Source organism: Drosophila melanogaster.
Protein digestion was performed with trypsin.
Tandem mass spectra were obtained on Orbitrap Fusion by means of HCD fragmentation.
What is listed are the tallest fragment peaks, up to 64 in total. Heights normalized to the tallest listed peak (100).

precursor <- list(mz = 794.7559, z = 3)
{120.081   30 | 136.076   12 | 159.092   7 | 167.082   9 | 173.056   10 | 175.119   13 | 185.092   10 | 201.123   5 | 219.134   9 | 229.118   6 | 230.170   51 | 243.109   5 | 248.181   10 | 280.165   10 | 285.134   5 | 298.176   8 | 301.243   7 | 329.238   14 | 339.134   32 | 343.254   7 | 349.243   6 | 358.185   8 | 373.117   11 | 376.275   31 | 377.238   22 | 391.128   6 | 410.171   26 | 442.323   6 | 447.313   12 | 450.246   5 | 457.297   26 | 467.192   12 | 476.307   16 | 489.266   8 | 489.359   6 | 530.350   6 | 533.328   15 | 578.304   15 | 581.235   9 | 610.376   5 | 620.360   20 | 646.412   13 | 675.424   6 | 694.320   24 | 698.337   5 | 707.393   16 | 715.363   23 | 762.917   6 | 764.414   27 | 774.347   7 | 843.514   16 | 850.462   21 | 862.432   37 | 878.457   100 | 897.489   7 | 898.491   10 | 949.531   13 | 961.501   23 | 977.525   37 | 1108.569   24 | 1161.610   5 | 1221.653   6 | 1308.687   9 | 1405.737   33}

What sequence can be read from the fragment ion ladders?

Since the precursor at m/z 794.7559 has charge 3+, its neutral mass is 2381.246 Da.

y ladder, starting at 19.018 for water plus a proton, read from the C-terminus:
y1 175.119: +156.101 = R
y3 450.246: +275.127 = a gap that fits F + Q (order open)
y4 578.304: +128.058 = Q
y5 715.363: +137.059 = H
y6 862.432: +147.069 = F
y7 961.501: +99.069 = V
y8 1108.569: +147.068 = F
y9 1221.653: +113.084 = L/I
y10 1308.687: +87.034 = S
y11 1405.737: +97.050 = P
Beyond the last y ion, up to the whole peptide (MH+): 976.52 = an open gap

For the b series, read from the N-terminus and start from a proton (1.007):
b1 329.238: +328.231 = V with the terminal +229.16
b2 457.297: +128.059 = Q
b3 620.360: +163.063 = Y
b4 707.393: +87.033 = S
b5 764.414: +57.021 = G
b6 878.457: +114.043 = N
b7 977.525: +99.068 = V
b9 1161.610: +184.085 = a gap that fits P + S (order open)

So far the sequence reads [TMT6plex]-VQYSGNVPSLFVFHQ(275.127 Da)R, with masses in place of the unread parts. Mass does not tell L from I, so L stands for either.

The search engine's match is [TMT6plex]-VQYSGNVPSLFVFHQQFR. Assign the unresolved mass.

275.127 = QF (calculated 275.127)
Its calculated mass is 2381.248 Da, and the precursor gives 2381.246.

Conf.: confident
Fragment matches: 175.119 is y1 | 450.246 is y3 | 578.304 is y4 | 715.363 is y5 | 358.185 is y5^2 | 862.432 is y6 | 961.501 is y7 | 1108.569 is y8 | 1221.653 is y9 | 1308.687 is y10 | 1405.737 is y11 | 329.238 is b1 | 457.297 is b2 | 620.360 is b3 | 707.393 is b4 | 764.414 is b5 | 878.457 is b6 | 977.525 is b7 | 1161.610 is b9 | 698.337 is y5-NH3 | 301.243 is a1 | 850.462 is a6 | 949.531 is a7 | 167.082 is PS-H2O internal | 185.092 is PS internal | 201.123 is SL internal | 280.165 is PSL-H2O internal | 285.134 is FH internal | 298.176 is PSL internal | 120.081 is immonium F | 136.076 is immonium Y | 230.170 is cleaved tag